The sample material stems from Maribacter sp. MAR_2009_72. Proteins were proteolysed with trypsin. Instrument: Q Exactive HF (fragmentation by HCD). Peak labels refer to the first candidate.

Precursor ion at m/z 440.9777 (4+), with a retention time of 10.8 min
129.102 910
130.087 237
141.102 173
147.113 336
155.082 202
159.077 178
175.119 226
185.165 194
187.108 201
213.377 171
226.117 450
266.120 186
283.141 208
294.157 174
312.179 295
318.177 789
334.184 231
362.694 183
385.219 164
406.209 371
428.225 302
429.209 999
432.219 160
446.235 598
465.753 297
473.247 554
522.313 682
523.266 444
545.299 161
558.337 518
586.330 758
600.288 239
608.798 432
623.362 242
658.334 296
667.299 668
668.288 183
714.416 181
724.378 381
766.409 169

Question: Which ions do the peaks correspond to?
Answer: y1 (147.11) | y3 (318.18) | y4 (446.24) | y5 (545.30) | b4 (473.25) | b5 (586.33) | b8(2+) (465.75) | b9(2+) (523.27) | b11(2+) (608.80) | b12(2+) (658.33) | y1-H2O (129.10) | y1-NH3 (130.09) | y4-H2O (428.23) | y4-NH3 (429.21) | b11-NH3(2+) (600.29) | a5 (558.34)

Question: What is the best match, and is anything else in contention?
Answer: RSTQIKDTDGNVQGNK
ID confidence: 99%

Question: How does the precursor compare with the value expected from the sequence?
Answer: That is an error of +0.2 ppm, since the calculated m/z is 440.9776.

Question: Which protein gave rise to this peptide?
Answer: Protein RecA (recA, A0A1H4LBG6, Maribacter dokdonensis), residues 229 to 244; it is shared, with other genes numbering 1.

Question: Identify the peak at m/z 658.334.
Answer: Identity of m/z 658.334: b12(2+) - the first 12 residues (RSTQIKDTDGNV), charge 2+.

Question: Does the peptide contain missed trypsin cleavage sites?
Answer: After R1 and K6; 2 in total.